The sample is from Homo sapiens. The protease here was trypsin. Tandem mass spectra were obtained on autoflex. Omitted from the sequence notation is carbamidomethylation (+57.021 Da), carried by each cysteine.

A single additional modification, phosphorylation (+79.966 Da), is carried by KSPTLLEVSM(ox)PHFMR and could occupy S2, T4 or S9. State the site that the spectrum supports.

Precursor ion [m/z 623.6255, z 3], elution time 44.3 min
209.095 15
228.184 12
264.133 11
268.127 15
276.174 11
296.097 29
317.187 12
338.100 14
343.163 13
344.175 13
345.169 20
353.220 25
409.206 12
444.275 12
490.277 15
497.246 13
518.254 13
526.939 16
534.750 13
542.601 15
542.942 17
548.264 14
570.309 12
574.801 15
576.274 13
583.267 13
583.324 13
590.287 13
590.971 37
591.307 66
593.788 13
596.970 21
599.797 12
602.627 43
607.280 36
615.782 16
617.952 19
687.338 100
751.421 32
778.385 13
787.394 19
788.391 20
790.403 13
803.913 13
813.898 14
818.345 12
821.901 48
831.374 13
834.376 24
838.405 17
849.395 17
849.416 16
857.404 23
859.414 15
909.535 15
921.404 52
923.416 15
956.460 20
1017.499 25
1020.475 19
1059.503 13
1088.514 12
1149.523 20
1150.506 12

S2 bears the modification, and the peptide is KS(ph)PTLLEVSM(ox)PHFMR. With the modification on S2 there is a fit to b2 at 296.097 and y13++ at 787.394; with it on T4 there is not. The observation of b2 at 296.097, b5 at 607.280 and y7 at 921.404 is consistent with S2 and inconsistent with S9.

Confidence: 95%
Ions assigned: y4 590.287, y5 687.338, y5++ 344.175, y6 834.376, y7 921.404, y8 1020.475, y9 1149.523, y13++ 787.394, b2 296.097, b5 607.280, b7 849.416, b9++ 518.254, y7-CH4SO 857.404, y13-H2O++ 778.385, y14-H3PO4++ 821.901, b7-H3PO4 751.421, b9-H2O 1017.499, b10-NH3++ 583.267, b11-H3PO4++ 591.307, precursor-H3PO4+++ 590.971, precursor-NH3+++ 617.952